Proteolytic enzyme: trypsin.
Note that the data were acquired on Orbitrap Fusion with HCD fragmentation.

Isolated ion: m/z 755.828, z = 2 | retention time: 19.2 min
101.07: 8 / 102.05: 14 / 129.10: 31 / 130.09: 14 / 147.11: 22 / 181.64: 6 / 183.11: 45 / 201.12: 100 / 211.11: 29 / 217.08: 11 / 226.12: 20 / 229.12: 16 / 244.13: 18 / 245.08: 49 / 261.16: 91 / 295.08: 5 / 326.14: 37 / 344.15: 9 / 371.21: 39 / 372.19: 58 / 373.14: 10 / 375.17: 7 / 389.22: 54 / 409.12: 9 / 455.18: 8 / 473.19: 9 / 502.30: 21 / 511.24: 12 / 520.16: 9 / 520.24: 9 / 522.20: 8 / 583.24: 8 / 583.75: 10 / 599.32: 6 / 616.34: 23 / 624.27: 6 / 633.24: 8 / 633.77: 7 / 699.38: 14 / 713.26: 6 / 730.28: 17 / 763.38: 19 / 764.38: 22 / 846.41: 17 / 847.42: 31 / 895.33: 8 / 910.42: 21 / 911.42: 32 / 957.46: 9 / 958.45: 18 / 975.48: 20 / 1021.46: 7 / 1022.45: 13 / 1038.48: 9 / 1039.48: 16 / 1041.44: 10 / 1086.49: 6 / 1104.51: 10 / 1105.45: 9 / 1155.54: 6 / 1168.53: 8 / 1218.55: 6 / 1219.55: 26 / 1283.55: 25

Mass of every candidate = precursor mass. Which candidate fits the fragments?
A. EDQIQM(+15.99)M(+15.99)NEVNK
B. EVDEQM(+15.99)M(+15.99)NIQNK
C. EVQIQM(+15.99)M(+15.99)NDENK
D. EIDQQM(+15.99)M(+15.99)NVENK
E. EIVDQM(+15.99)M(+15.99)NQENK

Best fit: B
Matched fragment ions of the b and y series: 4 for A, 12 for B, 3 for C, 2 for D and 2 for E.

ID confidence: firm, 99%
Fragment ions: immonium Q = 101.07, a1 = 102.05, y1-H2O = 129.10, y1-NH3 = 130.09, y1 = 147.11, a2 = 201.12, b2-H2O = 211.11, int. DE-CO = 217.08, b2 = 229.12, y2-NH3 = 244.13, int. DE = 245.08, y2 = 261.16, int. M(+15.99)M(+15.99) = 295.08, b3-H2O = 326.14, b3 = 344.15, y3-H2O = 371.21, y3-NH3 = 372.19, int. DEQ = 373.14, int. M(+15.99)NI = 375.17, y3 = 389.22, int. M(+15.99)M(+15.99)N = 409.12, b4-H2O = 455.18, b4 = 473.19, y4 = 502.30, y8-NH3²⁺ = 511.24, int. M(+15.99)M(+15.99)NI = 522.20, b5-H2O = 583.24, y5-NH3 = 599.32, y5 = 616.34, y6-CH4SO = 699.38, b6-H2O = 730.28, y6 = 763.38, y7-CH4SO = 846.41, b7 = 895.33, y7 = 910.42, y8-NH3 = 1021.46, y8 = 1038.48, y10-CH4SO = 1218.55